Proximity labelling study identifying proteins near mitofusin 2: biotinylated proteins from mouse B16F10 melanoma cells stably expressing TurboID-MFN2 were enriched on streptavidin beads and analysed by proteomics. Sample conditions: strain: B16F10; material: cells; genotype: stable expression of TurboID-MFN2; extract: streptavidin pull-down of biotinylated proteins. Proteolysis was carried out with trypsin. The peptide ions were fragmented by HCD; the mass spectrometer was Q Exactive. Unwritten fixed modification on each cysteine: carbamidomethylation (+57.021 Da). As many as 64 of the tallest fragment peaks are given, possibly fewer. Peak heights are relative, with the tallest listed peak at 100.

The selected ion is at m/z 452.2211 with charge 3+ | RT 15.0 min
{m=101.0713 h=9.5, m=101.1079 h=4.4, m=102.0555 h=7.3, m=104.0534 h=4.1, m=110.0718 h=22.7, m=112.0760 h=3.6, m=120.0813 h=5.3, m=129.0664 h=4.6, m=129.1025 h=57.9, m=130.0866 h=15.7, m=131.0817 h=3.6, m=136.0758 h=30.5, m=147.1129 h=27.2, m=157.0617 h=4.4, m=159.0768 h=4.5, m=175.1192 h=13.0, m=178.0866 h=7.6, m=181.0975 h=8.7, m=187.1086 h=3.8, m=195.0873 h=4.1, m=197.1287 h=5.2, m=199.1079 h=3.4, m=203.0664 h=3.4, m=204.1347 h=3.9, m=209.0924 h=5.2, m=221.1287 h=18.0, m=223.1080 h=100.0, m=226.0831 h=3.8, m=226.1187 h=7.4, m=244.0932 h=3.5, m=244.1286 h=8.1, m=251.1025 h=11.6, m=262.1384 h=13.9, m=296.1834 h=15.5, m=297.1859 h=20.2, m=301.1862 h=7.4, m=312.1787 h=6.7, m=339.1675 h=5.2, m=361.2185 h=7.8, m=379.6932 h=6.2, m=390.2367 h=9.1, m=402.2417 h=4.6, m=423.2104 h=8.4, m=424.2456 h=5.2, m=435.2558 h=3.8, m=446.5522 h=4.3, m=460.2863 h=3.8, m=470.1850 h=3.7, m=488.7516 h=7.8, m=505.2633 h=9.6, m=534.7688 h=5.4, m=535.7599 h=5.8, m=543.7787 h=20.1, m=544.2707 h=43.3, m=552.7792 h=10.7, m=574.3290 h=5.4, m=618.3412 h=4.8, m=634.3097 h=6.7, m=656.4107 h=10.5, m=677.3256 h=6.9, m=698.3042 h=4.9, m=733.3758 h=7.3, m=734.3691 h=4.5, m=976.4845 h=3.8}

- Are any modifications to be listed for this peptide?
  No, none.

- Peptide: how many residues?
  Length: 11 residues.

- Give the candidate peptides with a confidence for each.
  SYQDKDLDKDK
Confidence: almost certain, 99%

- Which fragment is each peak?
  immonium Q (101.0713) | immonium K (101.1079) | y(1)-H2O (129.1025) | y(1)-NH3 (130.0866) | immonium Y (136.0758) | y(1) (147.1129) | y(3)-NH3++ (187.1086) | a(2) (223.1080) | internal QD (244.0932) | y(2)-H2O (244.1286) | b(2) (251.1025) | y(2) (262.1384) | y(3) (390.2367) | y(10)+++ (423.2104) | precursor-NH3+++ (446.5522) | y(8)++ (488.7516) | y(4) (505.2633) | y(9)-H2O++ (543.7787) | y(9)-NH3++ (544.2707) | y(9)++ (552.7792) | y(5) (618.3412) | y(10)++ (634.3097) | y(6) (733.3758) | y(8) (976.4845)